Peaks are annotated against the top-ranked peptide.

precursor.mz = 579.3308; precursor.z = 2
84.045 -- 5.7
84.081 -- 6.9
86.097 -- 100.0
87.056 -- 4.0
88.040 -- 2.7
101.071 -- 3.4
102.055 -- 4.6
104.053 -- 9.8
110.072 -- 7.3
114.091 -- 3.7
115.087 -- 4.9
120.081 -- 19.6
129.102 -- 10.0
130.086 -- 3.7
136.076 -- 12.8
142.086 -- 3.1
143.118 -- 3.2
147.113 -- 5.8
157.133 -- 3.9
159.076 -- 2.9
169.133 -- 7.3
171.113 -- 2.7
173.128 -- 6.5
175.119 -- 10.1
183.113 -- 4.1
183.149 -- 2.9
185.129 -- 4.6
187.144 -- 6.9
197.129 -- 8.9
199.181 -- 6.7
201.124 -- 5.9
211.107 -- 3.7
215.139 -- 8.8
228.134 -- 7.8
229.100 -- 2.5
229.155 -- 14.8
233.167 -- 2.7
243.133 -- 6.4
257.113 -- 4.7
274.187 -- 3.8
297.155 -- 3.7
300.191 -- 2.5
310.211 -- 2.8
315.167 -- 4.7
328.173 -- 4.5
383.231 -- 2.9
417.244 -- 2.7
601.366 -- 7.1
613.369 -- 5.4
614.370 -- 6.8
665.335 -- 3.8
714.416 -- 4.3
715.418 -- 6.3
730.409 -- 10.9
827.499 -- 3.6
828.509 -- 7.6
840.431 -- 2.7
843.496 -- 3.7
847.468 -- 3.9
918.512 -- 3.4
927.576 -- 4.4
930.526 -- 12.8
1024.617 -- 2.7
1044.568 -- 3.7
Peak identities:
ion	m/z
Imm-E-H2O	84.045
Imm-L/I	86.097
Imm-N	87.056
Imm-E	102.055
y1	175.119
b2-NH3	211.107
b2	228.134
b3-H2O	297.155
b3	315.167
y3	417.244
y5	601.366
y6	730.409
y7	843.496
y8	930.526
y9	1044.568
Match: INSLEAIIER
Assignment confidence: confident, 99%
Mods: none
Chemical formula: C50H88N14O17
Monoisotopic mass: 1156.6452 Da
Mass error: +1.6 ppm
Matched intensity: 41%
Backbone bonds with an ion: 7 of 9
Protein: Giardin subunit gamma (P38413)
Protein positions: 190-199
Taxon: Giardia intestinalis
Cleavage: one end was not made by the enzyme

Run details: Organism: Giardia lamblia ATCC 50803. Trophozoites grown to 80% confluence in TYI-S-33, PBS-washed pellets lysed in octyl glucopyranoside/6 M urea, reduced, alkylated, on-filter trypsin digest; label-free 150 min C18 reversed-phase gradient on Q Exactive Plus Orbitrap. Experimental condition: material: trophozoite cells; medium: TYI-S-33; strain: WB-C6; genotype: parental, metronidazole sensitive. Peptides were produced with trypsin as the protease. The mass spectrometer used was Q Exactive Plus, with HCD as the fragmentation method.